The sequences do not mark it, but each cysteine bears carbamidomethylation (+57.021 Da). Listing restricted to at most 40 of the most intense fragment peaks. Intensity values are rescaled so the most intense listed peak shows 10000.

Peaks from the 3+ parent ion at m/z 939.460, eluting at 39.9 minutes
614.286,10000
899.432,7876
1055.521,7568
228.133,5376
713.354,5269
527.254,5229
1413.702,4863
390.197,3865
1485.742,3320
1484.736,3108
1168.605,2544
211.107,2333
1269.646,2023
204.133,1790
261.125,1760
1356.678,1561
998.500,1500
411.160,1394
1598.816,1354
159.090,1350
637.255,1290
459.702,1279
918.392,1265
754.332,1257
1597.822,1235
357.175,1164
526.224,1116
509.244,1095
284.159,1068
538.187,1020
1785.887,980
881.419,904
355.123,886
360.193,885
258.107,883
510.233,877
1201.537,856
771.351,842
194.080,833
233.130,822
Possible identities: {"VQENNSVM(+15.99)LSTLAGSTLGVWVSHGEGK": 0.99}
Modified residues: oxidation on M8 | Calculated monoisotopic mass: 2815.3811 Da | Matched intensity: 92% | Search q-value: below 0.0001 | Measured neutral mass: 2815.358 Da | Residues whose order the peaks leave open: V1-Q2, N4-V7, S10-T11, G24-E25, G26-K27
Explained peaks:
614.286,10000 (y6)
899.432,7876 (y8)
1055.521,7568 (y10)
228.133,5376 (b2)
713.354,5269 (y7)
527.254,5229 (y5)
1413.702,4863 (y14)
390.197,3865 (y4)
1485.742,3320 (y15 isotope)
1484.736,3108 (y15)
1168.605,2544 (y11)
211.107,2333 (b2-NH3)
1269.646,2023 (y12)
204.133,1790 (y2)
261.125,1760 (internal M(+15.99)L)
1356.678,1561 (y13)
998.500,1500 (y9)
411.160,1394 (internal SHGE)
1598.816,1354 (y16 isotope)
159.090,1350 (Imm-W)
637.255,1290 (n/a)
459.702,1279 (n/a)
918.392,1265 (b8)
754.332,1257 (b7-NH3)
1597.822,1235 (y16)
357.175,1164 (b3)
526.224,1116 (n/a)
509.244,1095 (y5-H2O)
284.159,1068 (n/a)
538.187,1020 (n/a)
1785.887,980 (y18)
881.419,904 (y8-H2O)
355.123,886 (n/a)
360.193,885 (internal VM(+15.99)L)
258.107,883 (internal QE)
510.233,877 (y5-NH3)
1201.537,856 (b11-H2O)
771.351,842 (b7)
194.080,833 (n/a)
233.130,822 (internal M(+15.99)L-CO)

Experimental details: Taxonomy: Flavobacterium johnsoniae UW101. Experimental condition: strain: UW101; material: soluble fraction; extract: SDS-PAGE gel bands, trypsin digest. Proteolysis: trypsin. Which instrument? Orbitrap Fusion Lumos.